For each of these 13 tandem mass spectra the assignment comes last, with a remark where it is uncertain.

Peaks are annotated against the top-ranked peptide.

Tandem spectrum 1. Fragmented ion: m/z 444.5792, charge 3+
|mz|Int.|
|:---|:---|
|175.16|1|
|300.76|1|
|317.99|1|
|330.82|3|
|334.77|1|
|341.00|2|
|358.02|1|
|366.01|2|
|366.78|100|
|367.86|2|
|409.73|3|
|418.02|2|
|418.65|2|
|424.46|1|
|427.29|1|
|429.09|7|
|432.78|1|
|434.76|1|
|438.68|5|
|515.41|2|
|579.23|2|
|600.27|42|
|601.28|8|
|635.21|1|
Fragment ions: {"b5^2+": 366.78, "y5": 600.27, "y5 iso1": 601.28, "precursor-H2O^3+": 438.68, "b9^2+": 579.23}
Possible sequences:
* [TMT6plex]-RGSSDPTVQR - 90%
Bond coverage: 2 of 9
Source protein: Protein CLEC16A (Clec16a, Q80U30)
Protein positions: 846-855

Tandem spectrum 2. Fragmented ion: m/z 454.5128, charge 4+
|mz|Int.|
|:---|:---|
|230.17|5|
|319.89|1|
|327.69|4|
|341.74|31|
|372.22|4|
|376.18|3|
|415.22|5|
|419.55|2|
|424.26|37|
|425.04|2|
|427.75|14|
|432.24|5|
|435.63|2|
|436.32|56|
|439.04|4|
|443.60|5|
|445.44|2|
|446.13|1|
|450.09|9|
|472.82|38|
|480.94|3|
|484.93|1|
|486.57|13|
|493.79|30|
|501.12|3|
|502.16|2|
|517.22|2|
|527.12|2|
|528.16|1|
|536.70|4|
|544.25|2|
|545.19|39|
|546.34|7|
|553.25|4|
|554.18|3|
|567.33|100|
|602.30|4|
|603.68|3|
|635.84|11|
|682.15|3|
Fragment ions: {"y7^2+": 567.33, "y5^2+": 436.32, "b3": 545.19, "b6^2+": 472.82, "y8^3+": 424.26, "b4^2+": 341.74, "y6^2+": 493.79, "y5-NH3^2+ or y5-H2O^2+": 427.75, "y8^2+": 635.84, "precursor-H2O^4+": 450.09, "b3 iso1": 546.34, "b2": 432.24, "b7^2+": 536.70, "y1": 376.18}
Possible sequences:
* [TMT6plex]-TTLHFDQPNRK[TMT6plex] - 99%
Bond coverage: 7 of 10
Source protein: RAB11-binding protein RELCH (Relch, Q148V7)
Protein positions: 474-484

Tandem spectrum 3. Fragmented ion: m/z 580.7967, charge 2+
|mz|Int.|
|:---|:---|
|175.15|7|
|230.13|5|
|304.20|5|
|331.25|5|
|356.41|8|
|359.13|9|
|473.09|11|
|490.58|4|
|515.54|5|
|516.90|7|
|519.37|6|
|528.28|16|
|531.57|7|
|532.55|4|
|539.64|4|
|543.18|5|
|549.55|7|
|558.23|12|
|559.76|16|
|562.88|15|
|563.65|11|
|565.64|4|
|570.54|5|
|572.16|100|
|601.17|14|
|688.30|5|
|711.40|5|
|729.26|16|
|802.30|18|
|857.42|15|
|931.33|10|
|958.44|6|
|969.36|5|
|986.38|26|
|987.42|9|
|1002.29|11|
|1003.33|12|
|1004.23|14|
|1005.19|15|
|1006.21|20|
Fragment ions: {"b6": 986.38, "y6": 802.30, "b4": 729.26, "b5": 857.42, "b3": 601.17, "b2": 473.09, "b1": 359.13, "b6 iso1": 987.42, "y1": 175.15, "a6": 958.44, "y2": 304.20, "y5": 688.30, "b6-NH3": 969.36, "a1": 331.25, "y4-NH3": 543.18, "b4-H2O": 711.40}
Possible sequences:
* [TMT6plex]-ENQQQER - 98%
Bond coverage: 6 of 6
Source protein: Adenylate cyclase type 5 (Adcy5, P84309)
Protein positions: 425-431

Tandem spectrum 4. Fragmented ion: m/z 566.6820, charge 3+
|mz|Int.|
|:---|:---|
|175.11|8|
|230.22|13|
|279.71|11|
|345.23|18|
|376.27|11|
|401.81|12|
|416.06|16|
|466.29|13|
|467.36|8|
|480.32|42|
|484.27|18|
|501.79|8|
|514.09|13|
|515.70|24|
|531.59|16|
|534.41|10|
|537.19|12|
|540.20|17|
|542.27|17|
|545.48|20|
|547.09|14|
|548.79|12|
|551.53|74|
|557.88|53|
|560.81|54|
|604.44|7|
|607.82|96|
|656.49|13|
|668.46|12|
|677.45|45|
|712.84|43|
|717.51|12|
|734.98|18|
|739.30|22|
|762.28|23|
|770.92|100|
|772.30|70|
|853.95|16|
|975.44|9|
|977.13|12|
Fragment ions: {"b7^2+": 607.82, "b6^2+": 551.53, "precursor-H2O^3+": 560.81, "y10^2+": 677.45, "b9^2+": 712.84, "b4^2+": 480.32, "b5^2+": 515.70, "b10^2+": 762.28, "y7": 739.30, "b1": 345.23, "y4": 484.27, "b6-H2O^2+": 542.27, "b3^2+": 416.06, "b8^2+": 656.49, "y4-H2O": 466.29, "y6": 668.46, "y1": 175.11}
Possible sequences:
* [TMT6plex]-DK[TMT6plex]QEAAIPLVR - 99%
Bond coverage: 9 of 10
Source protein: Ras GTPase-activating protein 3 (Rasa3, Q60790)
Protein positions: 330-340

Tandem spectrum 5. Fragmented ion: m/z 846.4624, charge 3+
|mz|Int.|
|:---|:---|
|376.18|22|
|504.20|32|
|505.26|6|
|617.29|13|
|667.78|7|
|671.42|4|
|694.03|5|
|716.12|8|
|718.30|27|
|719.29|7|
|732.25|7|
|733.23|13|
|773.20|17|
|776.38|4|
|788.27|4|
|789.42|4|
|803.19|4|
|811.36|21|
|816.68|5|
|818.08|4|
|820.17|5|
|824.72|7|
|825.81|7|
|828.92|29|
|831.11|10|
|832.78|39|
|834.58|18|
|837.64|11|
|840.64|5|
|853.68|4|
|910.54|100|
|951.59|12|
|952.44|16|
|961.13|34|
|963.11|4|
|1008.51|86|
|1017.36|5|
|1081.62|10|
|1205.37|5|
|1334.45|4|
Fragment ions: {"b13^2+": 910.54, "b15-H2O^2+": 1008.51, "b14^2+": 961.13, "y2": 504.20, "y4": 718.30, "y1": 376.18, "b14-H2O^2+ or b14-NH3^2+": 952.44, "y3": 617.29, "b16^2+": 1081.62, "b10^2+": 732.25, "b9^2+": 667.78, "y4 iso1": 719.29, "y2 iso1": 505.26, "b15^2+": 1017.36, "b9": 1334.45}
Possible sequences:
* [TMT6plex]-LLQDYTELEEENITLQK[TMT6plex] - 99%
Bond coverage: 6 of 16
Source protein: Protein bicaudal D homolog 1 (Bicd1, Q8BR07)
Protein positions: 168-184

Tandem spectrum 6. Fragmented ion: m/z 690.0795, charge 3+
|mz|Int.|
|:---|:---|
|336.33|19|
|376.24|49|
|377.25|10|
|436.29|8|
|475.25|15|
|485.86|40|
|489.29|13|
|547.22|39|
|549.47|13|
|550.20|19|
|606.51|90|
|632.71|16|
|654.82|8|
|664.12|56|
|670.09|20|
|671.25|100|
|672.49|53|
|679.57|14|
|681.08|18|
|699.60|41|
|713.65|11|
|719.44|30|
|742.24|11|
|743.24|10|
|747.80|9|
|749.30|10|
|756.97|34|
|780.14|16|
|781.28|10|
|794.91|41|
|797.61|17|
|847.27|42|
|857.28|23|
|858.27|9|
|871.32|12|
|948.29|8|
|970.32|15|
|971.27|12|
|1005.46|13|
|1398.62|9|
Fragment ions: {"y4": 671.25, "b9^2+": 606.51, "b10^2+": 664.12, "y1": 376.24, "b14^2+": 847.27, "b11^2+": 699.60, "y7^2+ or b7^2+": 485.86, "b3": 547.22, "y6": 857.28, "y4^2+": 336.33, "b13^2+": 797.61, "y2": 475.25, "b7 or y7": 970.32, "y8^2+ or b8^2+": 549.47, "b6": 871.32, "y5": 742.24, "y1 iso1": 377.25, "b12^2+": 747.80, "y6 iso1": 858.27, "b6^2+": 436.29}
Possible sequences:
* [TMT6plex]-SMVPVQVQLDAPVVK[TMT6plex] - 99%
Bond coverage: 8 of 14
Source protein: Regulator of chromosome condensation (Rcc1, Q8VE37)
Protein positions: 162-176

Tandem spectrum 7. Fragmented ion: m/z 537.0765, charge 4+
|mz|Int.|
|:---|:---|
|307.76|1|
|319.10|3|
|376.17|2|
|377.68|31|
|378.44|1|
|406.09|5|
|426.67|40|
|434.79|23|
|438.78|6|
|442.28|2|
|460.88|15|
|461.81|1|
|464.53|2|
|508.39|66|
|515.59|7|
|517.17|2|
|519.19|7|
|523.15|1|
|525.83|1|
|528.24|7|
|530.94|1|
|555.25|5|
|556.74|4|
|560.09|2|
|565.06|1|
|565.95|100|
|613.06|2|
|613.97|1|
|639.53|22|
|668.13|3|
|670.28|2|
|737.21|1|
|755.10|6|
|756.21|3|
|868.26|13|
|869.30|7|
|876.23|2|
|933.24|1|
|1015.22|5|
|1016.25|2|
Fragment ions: {"y8^2+": 565.95, "b7^2+": 508.39, "y9^3+": 426.67, "y8^3+": 377.68, "b6^2+": 434.79, "y9^2+": 639.53, "y6^2+": 460.88, "b6": 868.26, "b6 iso1": 869.30, "b5": 755.10, "b7": 1015.22, "b5 iso1": 756.21, "b9^2+": 613.06, "b7 iso1": 1016.25, "y1": 376.17}
Possible sequences:
* [TMT6plex]-LPEDAIFPLPPPRPK[TMT6plex] - 99%
Bond coverage: 5 of 14
Source protein: ADP-ribosylation factor-binding protein GGA1 (Gga1, Q8R0H9)
Protein positions: 151-165

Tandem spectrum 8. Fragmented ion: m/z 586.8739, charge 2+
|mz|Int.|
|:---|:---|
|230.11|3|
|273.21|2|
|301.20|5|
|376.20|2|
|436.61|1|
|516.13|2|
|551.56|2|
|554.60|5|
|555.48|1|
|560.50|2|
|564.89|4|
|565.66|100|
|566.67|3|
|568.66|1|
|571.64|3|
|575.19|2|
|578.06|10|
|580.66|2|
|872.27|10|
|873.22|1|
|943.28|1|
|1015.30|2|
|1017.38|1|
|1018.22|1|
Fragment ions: {"y6": 872.27, "precursor-H2O^2+": 578.06, "b1": 301.20, "y1": 376.20, "y3": 575.19, "y6 iso1": 873.22}
Possible sequences:
* [TMT6plex]-APSIQAK[TMT6plex] - 65%
* [TMT6plex]-APSLQAK[TMT6plex] - 15%
These differ only by I and L, which have the same mass.

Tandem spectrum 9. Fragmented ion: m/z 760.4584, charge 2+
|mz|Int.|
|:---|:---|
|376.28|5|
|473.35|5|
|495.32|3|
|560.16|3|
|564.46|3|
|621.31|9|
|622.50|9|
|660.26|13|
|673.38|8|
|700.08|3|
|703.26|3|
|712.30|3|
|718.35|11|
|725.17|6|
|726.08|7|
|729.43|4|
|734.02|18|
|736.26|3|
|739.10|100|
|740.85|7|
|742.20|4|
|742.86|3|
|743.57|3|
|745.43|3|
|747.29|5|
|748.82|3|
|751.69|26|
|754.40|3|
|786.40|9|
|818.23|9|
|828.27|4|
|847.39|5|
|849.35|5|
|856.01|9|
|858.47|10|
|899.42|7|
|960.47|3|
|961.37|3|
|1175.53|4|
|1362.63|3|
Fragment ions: {"precursor-H2O^2+": 751.69, "b5": 786.40, "y4": 621.31, "b4": 673.38, "b6": 899.42, "y6": 847.39, "y1": 376.28, "y9": 1175.53, "b3": 560.16, "y7": 960.47}
Possible sequences:
* [TMT6plex]-DSQLIISSAK[TMT6plex] - 99%
Bond coverage: 6 of 9
Source protein: Wings apart-like protein homolog (Wapl, Q65Z40)
Protein positions: 887-896

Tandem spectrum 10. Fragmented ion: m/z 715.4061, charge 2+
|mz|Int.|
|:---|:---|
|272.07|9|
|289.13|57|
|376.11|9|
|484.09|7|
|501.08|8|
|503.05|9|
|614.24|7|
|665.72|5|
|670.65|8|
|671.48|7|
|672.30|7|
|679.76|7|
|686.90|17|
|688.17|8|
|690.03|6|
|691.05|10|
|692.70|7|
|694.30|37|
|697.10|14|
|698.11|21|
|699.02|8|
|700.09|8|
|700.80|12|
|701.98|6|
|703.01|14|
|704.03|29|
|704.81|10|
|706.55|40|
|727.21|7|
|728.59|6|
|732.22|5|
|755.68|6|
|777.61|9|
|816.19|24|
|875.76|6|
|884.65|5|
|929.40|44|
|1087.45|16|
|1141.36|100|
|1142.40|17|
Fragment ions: {"b8": 1141.36, "y2": 289.13, "b6": 929.40, "precursor-H2O^2+": 706.55, "b5": 816.19, "b8 iso1": 1142.40, "y9": 1087.45, "b4": 703.01, "y2-NH3": 272.07, "b2": 503.05, "y4": 501.08, "y4-NH3": 484.09, "y5": 614.24, "y6": 727.21}
Possible sequences:
* [TMT6plex]-IC[Carbamidomethyl]SLILPDNR - 99%
Bond coverage: 6 of 9
Source protein: Importin-4 (Ipo4, Q8VI75)
Protein positions: 1027-1036

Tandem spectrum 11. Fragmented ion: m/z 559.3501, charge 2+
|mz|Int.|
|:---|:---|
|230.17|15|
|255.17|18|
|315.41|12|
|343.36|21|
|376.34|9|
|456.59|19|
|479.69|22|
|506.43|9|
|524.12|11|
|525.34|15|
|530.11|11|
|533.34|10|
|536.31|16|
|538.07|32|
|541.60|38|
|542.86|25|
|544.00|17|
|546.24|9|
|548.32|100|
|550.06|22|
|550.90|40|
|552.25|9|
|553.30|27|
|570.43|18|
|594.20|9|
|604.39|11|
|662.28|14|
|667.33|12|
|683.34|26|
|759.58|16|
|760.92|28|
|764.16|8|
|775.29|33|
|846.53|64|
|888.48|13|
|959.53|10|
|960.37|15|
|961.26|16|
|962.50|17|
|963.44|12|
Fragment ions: {"y4": 548.32, "b5": 846.53, "y6": 775.29, "b3-NH3": 553.30, "b4": 683.34, "b1": 343.36, "y2-NH3": 255.17, "b3": 570.43, "y5": 662.28, "a1": 315.41, "b3-H2O": 552.25}
Possible sequences:
* [TMT6plex]-ILNLYPR - 98%
Bond coverage: 5 of 6
Source protein: Dihydropyrimidinase-related protein 5 (Dpysl5, Q9EQF6)
Protein positions: 384-390

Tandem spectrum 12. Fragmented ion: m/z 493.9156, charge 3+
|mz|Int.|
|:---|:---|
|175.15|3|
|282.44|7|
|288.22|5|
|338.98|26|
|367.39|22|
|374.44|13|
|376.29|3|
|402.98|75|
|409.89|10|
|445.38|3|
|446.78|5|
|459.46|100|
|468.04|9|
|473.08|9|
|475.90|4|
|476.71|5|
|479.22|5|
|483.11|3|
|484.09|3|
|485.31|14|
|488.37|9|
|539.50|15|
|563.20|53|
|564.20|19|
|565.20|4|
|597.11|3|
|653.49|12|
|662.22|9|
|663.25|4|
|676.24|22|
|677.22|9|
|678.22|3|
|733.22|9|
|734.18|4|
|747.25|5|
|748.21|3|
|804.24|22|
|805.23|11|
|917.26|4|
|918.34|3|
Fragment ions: {"b7^2+": 459.46, "y3 or b6^2+": 402.98, "y4": 563.20, "y5^2+": 338.98, "b5^2+": 367.39, "b6": 804.24, "y5": 676.24, "y4 iso1": 564.20, "b8^2+": 539.50, "y6^2+": 374.44, "b10^2+": 653.49, "b6 iso1": 805.23, "y7^2+": 409.89, "b5": 733.22, "y5 iso1": 677.22, "b4": 662.22, "y2": 288.22, "y6": 747.25, "b4 iso1": 663.25, "b7": 917.26, "b5 iso1": 734.18, "y6 iso1": 748.21, "b7 iso1": 918.34, "y1": 175.15}
Possible sequences:
* [TMT6plex]-DSTEAAIC[Carbamidomethyl]DIR - 99%
Bond coverage: 7 of 10
Source protein: Multivesicular body subunit 12B (Mvb12b, Q6KAU4)
Protein positions: 152-162

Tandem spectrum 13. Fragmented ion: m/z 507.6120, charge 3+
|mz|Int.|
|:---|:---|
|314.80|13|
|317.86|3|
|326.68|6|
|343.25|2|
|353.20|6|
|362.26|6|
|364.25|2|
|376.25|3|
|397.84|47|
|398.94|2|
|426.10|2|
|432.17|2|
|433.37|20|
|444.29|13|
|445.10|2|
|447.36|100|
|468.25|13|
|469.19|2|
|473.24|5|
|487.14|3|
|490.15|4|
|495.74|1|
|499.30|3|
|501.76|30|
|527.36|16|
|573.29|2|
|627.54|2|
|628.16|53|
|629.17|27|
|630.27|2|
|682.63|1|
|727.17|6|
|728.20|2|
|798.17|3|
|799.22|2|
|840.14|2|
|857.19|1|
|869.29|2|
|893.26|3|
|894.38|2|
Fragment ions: {"b7^2+": 447.36, "y5": 628.16, "b6^2+": 397.84, "precursor-H2O^3+": 501.76, "y5 iso1": 629.17, "y10^2+": 527.36, "b2": 468.25, "y5^2+": 314.80, "b5^2+": 362.26, "y6": 727.17, "b4^2+": 326.68, "b7": 893.26, "y7": 798.17, "b2 iso1": 469.19, "y6^2+": 364.25, "y8": 869.29, "b7 iso1": 894.38, "y6 iso1": 728.20}
Possible sequences:
* [TMT6plex]-THPSAAVPVC[Carbamidomethyl]PR - 99%
Bond coverage: 5 of 11
Source protein: MAP7 domain-containing protein 1 (Map7d1, A2AJI0)
Protein positions: 354-365

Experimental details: Sample origin: Mus musculus. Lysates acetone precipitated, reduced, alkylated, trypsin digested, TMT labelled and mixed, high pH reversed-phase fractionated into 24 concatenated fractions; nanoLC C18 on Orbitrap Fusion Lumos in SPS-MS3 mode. Proteolytic enzyme: trypsin. Which fragmentation method? CID. Expect fragment mass errors of up to 0.5 m/z.